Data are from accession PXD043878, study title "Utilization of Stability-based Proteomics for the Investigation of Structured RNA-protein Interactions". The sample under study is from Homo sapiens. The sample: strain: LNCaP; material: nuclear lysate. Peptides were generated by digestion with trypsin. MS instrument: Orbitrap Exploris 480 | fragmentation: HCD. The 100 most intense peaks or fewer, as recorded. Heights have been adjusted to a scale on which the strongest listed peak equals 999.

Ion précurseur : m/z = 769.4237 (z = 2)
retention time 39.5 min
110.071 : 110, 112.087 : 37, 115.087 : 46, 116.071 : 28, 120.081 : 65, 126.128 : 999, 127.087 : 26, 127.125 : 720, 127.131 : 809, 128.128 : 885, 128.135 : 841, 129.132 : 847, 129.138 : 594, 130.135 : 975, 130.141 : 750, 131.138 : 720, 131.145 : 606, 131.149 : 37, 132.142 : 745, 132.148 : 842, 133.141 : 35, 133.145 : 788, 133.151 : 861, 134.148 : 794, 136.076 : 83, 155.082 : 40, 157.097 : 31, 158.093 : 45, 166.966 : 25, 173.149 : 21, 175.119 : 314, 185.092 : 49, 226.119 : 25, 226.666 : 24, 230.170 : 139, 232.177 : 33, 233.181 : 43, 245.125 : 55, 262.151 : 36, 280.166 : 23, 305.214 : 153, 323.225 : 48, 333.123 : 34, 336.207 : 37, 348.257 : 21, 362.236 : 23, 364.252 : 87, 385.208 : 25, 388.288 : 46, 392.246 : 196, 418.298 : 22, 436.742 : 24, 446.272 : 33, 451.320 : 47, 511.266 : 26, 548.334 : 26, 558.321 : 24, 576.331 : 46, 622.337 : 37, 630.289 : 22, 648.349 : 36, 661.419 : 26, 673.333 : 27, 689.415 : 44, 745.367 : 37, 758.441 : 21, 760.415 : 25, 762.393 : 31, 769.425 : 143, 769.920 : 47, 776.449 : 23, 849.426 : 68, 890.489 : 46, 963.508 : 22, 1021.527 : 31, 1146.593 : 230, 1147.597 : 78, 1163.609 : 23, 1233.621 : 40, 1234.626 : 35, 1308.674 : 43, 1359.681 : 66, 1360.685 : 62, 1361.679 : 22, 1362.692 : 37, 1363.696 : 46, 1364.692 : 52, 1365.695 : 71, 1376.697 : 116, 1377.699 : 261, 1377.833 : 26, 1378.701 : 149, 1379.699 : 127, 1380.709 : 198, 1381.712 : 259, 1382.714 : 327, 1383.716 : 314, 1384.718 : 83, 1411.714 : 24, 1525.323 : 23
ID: (tmtpro)-SPSISNMAALSR
P(correct): 0.99
Elemental formula: C58[13C]7H113N17[15N]2O21S; Explained intensity: 81%; Bond coverage: 10 of 11; Neutral mass: 1536.833 Da; Stretches of unproven order: P2-S3
Matched peaks:
m/z 112.087: immonium R-17
m/z 126.128: tag reporter
m/z 127.125: tag reporter
m/z 127.131: tag reporter
m/z 128.128: tag reporter
m/z 128.135: tag reporter
m/z 129.132: tag reporter
m/z 129.138: tag reporter
m/z 130.135: tag reporter
m/z 130.141: tag reporter
m/z 131.138: tag reporter
m/z 131.145: tag reporter
m/z 131.149: tag reporter
m/z 132.142: tag reporter
m/z 132.148: tag reporter
m/z 133.141: tag reporter
m/z 133.145: tag reporter
m/z 133.151: tag reporter
m/z 134.148: tag reporter
m/z 158.093: y1-17
m/z 175.119: y1
m/z 245.125: y2-17
m/z 262.151: y2
m/z 305.214: cleaved tag
m/z 333.123: internal SNM
m/z 364.252: a1
m/z 385.208: internal PSIS
m/z 392.246: b1
m/z 446.272: y4
m/z 548.334: a3
m/z 558.321: b3-18
m/z 576.331: b3
m/z 630.289: internal PSISNM
m/z 648.349: y6
m/z 661.419: a4
m/z 689.415: b4
m/z 745.367: y7-17
m/z 758.441: b5-18
m/z 760.415: parent-18^2+
m/z 762.393: y7
m/z 769.425: parent^2+
m/z 769.920: parent^2+ iso1
m/z 776.449: b5
m/z 849.426: y8
m/z 890.489: b6
m/z 1021.527: b7
m/z 1146.593: y11
m/z 1147.597: y11 iso1
m/z 1163.609: b9